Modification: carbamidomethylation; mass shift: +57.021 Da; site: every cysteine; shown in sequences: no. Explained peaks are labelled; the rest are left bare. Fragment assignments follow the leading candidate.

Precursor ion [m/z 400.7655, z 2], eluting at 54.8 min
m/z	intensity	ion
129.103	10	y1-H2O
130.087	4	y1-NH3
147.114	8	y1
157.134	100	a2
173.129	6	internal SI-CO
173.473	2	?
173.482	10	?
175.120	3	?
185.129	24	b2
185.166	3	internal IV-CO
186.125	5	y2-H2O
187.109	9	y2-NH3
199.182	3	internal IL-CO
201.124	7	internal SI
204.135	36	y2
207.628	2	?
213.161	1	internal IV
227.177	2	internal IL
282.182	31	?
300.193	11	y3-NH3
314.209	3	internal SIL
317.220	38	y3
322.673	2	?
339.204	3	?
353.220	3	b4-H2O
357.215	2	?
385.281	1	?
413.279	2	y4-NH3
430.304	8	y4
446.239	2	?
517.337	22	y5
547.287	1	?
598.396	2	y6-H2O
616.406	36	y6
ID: AIVSILGK - almost certain, 99%
Modified residues: none | Chemical formula: C37H69N9O10 | Bond coverage: 6 of 7 | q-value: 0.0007 | Neutral mass: 799.516 Da

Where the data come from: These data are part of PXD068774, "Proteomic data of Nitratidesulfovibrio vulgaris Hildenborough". Organism of origin: Nitratidesulfovibrio vulgaris str. Hildenborough. Conditions of this sample: strain: Hildenborough DSM 644; material: whole cell pellet; treatment: no sulfamethoxazole; dose: 0 µM; medium: hydrogen, acetate, sulfate; time: day 31, late stationary phase; extract: tryptic digest of crude extract. Cleavage enzyme: trypsin. Instrument and fragmentation method: Orbitrap Fusion, HCD.